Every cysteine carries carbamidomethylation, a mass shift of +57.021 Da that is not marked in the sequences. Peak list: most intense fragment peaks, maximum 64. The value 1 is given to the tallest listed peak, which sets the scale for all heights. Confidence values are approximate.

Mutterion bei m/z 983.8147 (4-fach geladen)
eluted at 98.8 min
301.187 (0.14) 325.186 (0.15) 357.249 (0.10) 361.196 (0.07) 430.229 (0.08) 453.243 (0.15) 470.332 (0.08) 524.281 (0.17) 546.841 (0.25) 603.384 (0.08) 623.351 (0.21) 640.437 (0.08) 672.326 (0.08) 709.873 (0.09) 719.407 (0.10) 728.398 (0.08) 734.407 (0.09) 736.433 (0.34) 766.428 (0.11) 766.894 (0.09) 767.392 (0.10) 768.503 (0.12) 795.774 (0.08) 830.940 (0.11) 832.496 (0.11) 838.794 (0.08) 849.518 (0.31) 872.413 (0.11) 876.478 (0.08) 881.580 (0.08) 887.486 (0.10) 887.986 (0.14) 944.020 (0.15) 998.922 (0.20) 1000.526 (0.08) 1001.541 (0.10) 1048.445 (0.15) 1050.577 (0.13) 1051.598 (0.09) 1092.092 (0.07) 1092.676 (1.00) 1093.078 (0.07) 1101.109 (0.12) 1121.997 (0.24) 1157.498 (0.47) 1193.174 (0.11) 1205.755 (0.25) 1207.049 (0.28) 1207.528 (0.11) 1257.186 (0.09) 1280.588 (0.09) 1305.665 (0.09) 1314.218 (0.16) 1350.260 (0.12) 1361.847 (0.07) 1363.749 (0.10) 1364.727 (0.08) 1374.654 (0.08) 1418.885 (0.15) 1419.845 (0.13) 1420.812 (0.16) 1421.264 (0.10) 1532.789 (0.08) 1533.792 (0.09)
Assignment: HLQLAVRNDEELNKLLGGVTIAQGGVLPNIQAVLLPK via the M+1 peak
Posterior probability: 0.90
Modifications: none; From protein: Histone H2A type 2-B (H2AC21, Q8IUE6); Residues: 83-119; Neutral mass: 3931.230 Da (M+1 peak); Residues the ladder does not order: H1-D9, G17-V19, I21-A22, P28-N29, A32-V33, L35-K37
Marked peaks: y10 at 1092.676 | y10(2+) at 546.841 | y11 at 1205.755 | internal-PNIQAV at 623.351 | b9(2+) at 524.281 | b25(2+) at 1314.218 | internal-PNIQ at 453.243 | y14 at 1418.885 | internal-LPN at 325.186 | b16(2+) at 944.020 | b15(2+)+i at 887.986 | b19(2+) at 1050.577 | b20(2+) at 1101.109 | y7 at 768.503 | b14(2+) at 830.940 | b22(2+) at 1193.174 | y3 at 357.249 | b26(2+) at 1363.749 | b13(2+)+i at 767.392 | b15(2+) at 887.486 | b13(2+) at 766.894 | b20(3+) at 734.407 | b11 at 1305.665 | b23(2+) at 1257.186 | b13+i at 1533.792 | b12(2+) at 709.873 | b13 at 1532.789 | y4 at 470.332 | y11(2+) at 603.384 | y6 at 640.437 | b22(3+) at 795.774 | y8 at 881.580 | b25(3+) at 876.478 | y13 at 1361.847 | b3-18 at 361.196 | b20-18(2+) at 1092.092

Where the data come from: Species of origin: Homo sapiens. Conditions of this sample: clinical group: rheumatoid arthritis; material: CD14+ monocytes; method: LC-MS/MS Q Exactive. Proteolysis: trypsin. Fragmentation | HCD.